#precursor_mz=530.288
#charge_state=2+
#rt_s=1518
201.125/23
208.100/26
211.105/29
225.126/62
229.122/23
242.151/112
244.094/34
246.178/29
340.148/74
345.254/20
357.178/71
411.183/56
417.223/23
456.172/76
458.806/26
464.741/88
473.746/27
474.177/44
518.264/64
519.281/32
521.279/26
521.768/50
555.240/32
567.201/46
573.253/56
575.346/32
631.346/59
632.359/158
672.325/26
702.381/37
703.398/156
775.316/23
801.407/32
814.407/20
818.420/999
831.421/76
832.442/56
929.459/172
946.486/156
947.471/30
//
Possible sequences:
1) IQDAGTEVVK (confident, 99%)
Chemical formula: C45H78N12O17 | Calculated mass: 1058.5608 Da | Matched intensity: 75% | Measured neutral mass: 1058.561 Da | Residues whose order the peaks leave open: T6-E7, V9-K10
Peak identities: 225.126 is b2-17, 242.151 is b2, 244.094 is internal QD, 246.178 is y2, 340.148 is b3-17, 345.254 is y3, 357.178 is b3, 411.183 is b4-17, 464.741 is y9-18^2, 473.746 is y9^2, 521.279 is p-18^2, 521.768 is p-17^2, 575.346 is y5, 632.359 is y6, 703.398 is y7, 801.407 is y8-17, 814.407 is b8, 818.420 is y8, 929.459 is y9-17, 946.486 is y9

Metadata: The sample was taken from Oncorhynchus mykiss. Digestion was done with trypsin. The instrument was TripleTOF 5600.